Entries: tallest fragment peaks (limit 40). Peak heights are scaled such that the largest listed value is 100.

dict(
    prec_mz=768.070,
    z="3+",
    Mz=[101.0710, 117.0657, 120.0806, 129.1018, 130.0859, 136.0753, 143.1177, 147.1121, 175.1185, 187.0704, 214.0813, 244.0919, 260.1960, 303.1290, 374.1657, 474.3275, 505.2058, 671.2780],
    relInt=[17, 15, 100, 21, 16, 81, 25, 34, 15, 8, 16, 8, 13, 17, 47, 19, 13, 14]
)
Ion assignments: y_1 147.1121, y_2 260.1960, y_4 474.3275, b_3 303.1290, b_4 374.1657, b_5 505.2058, y_1-H2O 129.1018, y_1-NH3 130.0859, b_2-H2O 214.0813, a_1 117.0657, DQ internal 244.0919, Imm-Q 101.0710, Imm-F 120.0806, Imm-Y 136.0753
Peptide candidates:
  (cam)-SSAAMTTYAGIFTDQLLTLLK [tentative, 40%]
  anything else [tentative, 60%]
Observed mass: 2301.188 Da

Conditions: The sample derives from Rattus norvegicus. Sample conditions: method: nanoLC-MS/MS, data-dependent acquisition, label-free. Proteins were digested with trypsin.